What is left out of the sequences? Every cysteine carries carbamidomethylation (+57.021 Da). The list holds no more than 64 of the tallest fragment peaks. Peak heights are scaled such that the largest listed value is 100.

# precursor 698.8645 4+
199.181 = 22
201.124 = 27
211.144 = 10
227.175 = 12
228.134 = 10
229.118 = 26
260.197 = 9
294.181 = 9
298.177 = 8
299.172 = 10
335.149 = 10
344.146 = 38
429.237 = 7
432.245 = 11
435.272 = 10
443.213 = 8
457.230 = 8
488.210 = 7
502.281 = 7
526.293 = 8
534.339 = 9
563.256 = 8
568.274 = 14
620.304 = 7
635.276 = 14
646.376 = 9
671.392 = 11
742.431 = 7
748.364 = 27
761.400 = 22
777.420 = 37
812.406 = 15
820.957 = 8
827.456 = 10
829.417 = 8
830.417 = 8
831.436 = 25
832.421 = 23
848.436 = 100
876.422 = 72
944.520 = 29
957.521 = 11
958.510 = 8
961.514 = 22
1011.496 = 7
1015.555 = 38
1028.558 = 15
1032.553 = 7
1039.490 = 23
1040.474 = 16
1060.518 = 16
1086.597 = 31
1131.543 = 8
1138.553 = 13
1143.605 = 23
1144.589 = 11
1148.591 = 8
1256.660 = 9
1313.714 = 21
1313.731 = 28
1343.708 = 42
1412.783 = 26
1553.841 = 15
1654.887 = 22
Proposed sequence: TRDDFLQYVTPLSLDANTAHVFLR
Certainty: near certain, 99%
Modified residues: none | Mass error: -0.2 ppm | Explained intensity: 35% | From protein: Tripartite motif-containing protein 16 (trim16, A0A8M1P9M9) | Organism: Danio rerio | Order taken from the database: T1-D4, P11-L12, N17-T18, F22-R24
Fragment annotation: 876.422 -> b7, 1343.708 -> y12, 777.420 -> y14^2+, 748.364 -> b6, 1143.605 -> y10, 1039.490 -> b8, 1654.887 -> y15, 1028.558 -> y9, 1553.841 -> y14, 635.276 -> b5, 1138.553 -> b9, 1144.589 -> y20-NH3^2+, 957.521 -> y8, 671.392 -> y5, 435.272 -> y3, 1256.660 -> y11, 534.339 -> y4, 298.177 -> internal VTP, 620.304 -> b10^2+, 742.431 -> y6, 488.210 -> b4

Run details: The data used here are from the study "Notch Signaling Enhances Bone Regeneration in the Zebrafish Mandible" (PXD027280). The sample derives from Danio rerio. The study asks how Notch signaling affects bone regeneration after mandibular injury in zebrafish, using pharmacological Notch inhibition and conditional transgenic Notch stimulation. Proteomics of the regenerating mandible tissue was used to examine how Notch shapes the metabolic landscape of the callus. Sample conditions: material: regenerating mandible tissue. The sample was digested using trypsin. MS instrument: Q Exactive HF. Where isotope peaks gave a fragment's charge, it was converted to its singly charged m/z.